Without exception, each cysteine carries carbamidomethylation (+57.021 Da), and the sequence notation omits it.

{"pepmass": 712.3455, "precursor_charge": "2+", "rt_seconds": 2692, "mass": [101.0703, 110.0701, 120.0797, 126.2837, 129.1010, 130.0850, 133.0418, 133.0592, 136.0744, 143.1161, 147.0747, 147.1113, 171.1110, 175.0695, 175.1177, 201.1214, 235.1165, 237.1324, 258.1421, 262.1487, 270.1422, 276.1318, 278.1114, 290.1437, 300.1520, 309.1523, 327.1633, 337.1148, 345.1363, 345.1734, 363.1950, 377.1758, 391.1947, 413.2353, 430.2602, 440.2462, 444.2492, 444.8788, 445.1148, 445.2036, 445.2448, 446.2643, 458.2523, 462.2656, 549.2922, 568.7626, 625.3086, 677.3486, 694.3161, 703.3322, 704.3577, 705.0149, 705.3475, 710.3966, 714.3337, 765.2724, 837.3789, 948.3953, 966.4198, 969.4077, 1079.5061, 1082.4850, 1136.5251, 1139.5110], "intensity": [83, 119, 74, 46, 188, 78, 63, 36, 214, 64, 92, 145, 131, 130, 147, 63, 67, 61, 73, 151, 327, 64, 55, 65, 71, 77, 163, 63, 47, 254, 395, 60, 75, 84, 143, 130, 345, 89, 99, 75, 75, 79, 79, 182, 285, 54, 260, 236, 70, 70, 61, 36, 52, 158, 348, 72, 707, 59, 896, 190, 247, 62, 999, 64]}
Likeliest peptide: SSIGLECQSVTSR [99%]
PTMs: only the fixed ones; Theoretical neutral mass: 1422.6773 Da; Bond coverage: 11 of 12; Observed mass: 1422.676 Da; Peptide ends: one end was not made by the enzyme; Residues whose order the peaks leave open: none
Fragment annotation:
- 1136.5251: y10
- 966.4198: y8
- 837.3789: y7
- 363.1950: y3
- 444.2492: y4-H2O
- 270.1422: b3-H2O
- 549.2922: y5
- 625.3086: y11++
- 345.1734: b4
- 1079.5061: y9
- 677.3486: y6
- 462.2656: y4
- 327.1633: b4-H2O
- 262.1487: y2
- 175.1177: y1
- 430.2602: a5
- 171.1110: int. IG
- 175.0695: b2
- 440.2462: b5-H2O
- 147.0747: a2
- 413.2353: int. IGLE
- 101.0703: imm(Q)
- 458.2523: b5
- 258.1421: int. SIG
- 300.1520: int. GLE
- 703.3322: prec-H2O++
- 143.1161: int. IG-CO
- 201.1214: int. SI
- 133.0418: imm(C(cam))
- 568.7626: y10++

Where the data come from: Sample origin: Homo sapiens. Conditions of this sample: material: tracheal aspirate; clinical group: intubated premature infant with lung injury. Digestion protease: trypsin. Fragmentation was carried out by HCD, with Q Exactive as the instrument.